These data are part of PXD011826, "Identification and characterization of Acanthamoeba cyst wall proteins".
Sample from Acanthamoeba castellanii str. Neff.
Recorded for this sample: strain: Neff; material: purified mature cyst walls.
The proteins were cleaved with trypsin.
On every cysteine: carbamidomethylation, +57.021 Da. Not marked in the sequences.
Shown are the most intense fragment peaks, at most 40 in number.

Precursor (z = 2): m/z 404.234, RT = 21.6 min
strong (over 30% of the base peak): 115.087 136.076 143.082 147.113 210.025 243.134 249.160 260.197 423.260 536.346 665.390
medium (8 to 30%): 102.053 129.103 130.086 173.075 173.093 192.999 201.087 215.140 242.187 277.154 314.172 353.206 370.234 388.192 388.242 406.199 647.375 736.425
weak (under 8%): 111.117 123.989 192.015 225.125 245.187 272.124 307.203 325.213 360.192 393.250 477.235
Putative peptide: AAELYLK
Posterior probability: 0.99
Next best: none in contention
Formula: C38H62N8O11; Order not fixed by the main ion series: none
Explained peaks: 115.087: a2, 136.076: Y immonium, 260.197: y2, 143.082: b2, 147.113: y1, 243.134: int(EL), 665.390: y5, 423.260: y3, 536.346: y4, 249.160: int(LY-CO), 736.425: y6, 129.103: y1-H2O, 277.154: int(LY), 314.172: int(AEL), 130.086: y1-NH3, 406.199: int(ELY), 215.140: int(EL-CO), 201.087: int(AE), 647.375: y5-H2O, 173.093: int(AE-CO), 242.187: y2-H2O, 272.124: b3, 477.235: int(AELY), 225.125: int(EL-H2O)